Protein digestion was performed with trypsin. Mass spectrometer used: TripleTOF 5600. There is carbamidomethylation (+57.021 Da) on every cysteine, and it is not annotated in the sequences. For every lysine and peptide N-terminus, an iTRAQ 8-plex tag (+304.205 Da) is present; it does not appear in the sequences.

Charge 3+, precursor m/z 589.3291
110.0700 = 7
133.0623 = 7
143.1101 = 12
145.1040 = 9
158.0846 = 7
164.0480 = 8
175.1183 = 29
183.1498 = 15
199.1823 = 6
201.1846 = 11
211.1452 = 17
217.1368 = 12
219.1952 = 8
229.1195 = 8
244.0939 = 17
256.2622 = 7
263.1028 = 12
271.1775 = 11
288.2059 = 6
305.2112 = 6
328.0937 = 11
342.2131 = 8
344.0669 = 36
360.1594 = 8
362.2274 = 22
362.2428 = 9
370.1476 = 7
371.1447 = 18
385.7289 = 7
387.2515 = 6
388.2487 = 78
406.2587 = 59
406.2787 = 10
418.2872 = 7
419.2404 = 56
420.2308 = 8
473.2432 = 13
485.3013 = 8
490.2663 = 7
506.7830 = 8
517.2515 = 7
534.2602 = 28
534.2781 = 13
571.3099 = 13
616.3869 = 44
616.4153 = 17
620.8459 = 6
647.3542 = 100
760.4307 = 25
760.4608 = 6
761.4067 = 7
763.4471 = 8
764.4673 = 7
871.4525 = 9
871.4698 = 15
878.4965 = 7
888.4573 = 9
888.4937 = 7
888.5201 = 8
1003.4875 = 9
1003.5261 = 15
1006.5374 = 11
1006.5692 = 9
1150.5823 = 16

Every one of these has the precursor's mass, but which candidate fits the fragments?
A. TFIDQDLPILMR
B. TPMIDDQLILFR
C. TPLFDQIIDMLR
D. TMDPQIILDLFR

Answer: C, TPLFDQIIDMLR. The number of matched b and y ions is 3 for A, 2 for B, 13 for C and 2 for D.

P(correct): 99%
Assigned peaks:
- 175.1183: y1 +R
- 288.2059: y2 +L
- 419.2404: y3 +M
- 534.2781: y4 +D
- 647.3542: y5 +I
- 760.4307: y6 +I
- 888.4937: y7 +Q
- 1003.5261: y8 +D
- 1150.5823: y9 +F
- 406.2587: b1 +T
- 616.3869: b3 +PL
- 878.4965: b5 +FD
- 1006.5374: b6 +Q
- 271.1775: y2-NH3
- 517.2515: y4-NH3
- 871.4698: y7-NH3
- 485.3013: b2-H2O
- 183.1498: internal PL-CO
- 211.1452: internal PL
- 229.1195: internal ID
- 244.0939: internal DQ
- 263.1028: internal FD
- 360.1594: internal IDM
- 473.2432: internal IIDM
- 305.2112: tag ion